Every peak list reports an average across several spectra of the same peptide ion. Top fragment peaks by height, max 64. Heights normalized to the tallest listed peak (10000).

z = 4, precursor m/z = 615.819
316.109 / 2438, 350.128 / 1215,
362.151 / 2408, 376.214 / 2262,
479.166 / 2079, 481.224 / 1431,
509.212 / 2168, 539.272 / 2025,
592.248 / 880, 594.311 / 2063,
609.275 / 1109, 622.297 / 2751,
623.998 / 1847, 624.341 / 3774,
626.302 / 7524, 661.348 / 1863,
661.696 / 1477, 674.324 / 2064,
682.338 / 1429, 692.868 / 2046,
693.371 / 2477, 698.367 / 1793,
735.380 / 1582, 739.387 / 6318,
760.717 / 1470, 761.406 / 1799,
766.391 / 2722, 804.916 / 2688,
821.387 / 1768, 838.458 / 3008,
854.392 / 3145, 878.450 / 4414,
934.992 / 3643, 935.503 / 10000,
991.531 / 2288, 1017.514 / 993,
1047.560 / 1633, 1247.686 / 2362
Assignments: 376.214 is y3 +TQK, 539.272 is y4 +Y, 626.302 is y5 +S, 739.387 is y6 +I, 838.458 is y7 +V, 935.503 is y8 +P, 1247.686 is y11 +PSK, 624.341 is y11^2+, 692.868 is y12^2+ +H, 761.406 is y13^2+ +H, 804.916 is y14^2+ +S, 878.450 is y15^2+ +F, 934.992 is y16^2+ +L, 991.531 is y17^2+ +L, 661.348 is y17^3+, 766.391 is y20^3+ +GEE, 350.128 is b3 +YGE, 479.166 is b4 +E, 592.248 is b5 +L, 609.275 is y5-NH3, 1047.560 is y18-NH3^2+, 316.109 is GEE internal, 362.151 is SHH internal, 509.212 is FSHH internal, 693.371 is y12^2+ isotope
Assignment: YGEELLFSHHPSKPVISYTQK
Reliability: almost certain, 99%
PTMs: none
Elemental formula: C114H170N28O33
Calculated monoisotopic mass: 2459.2485 Da

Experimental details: Organism(s): Zea mays. Precursor fragmentation: CID.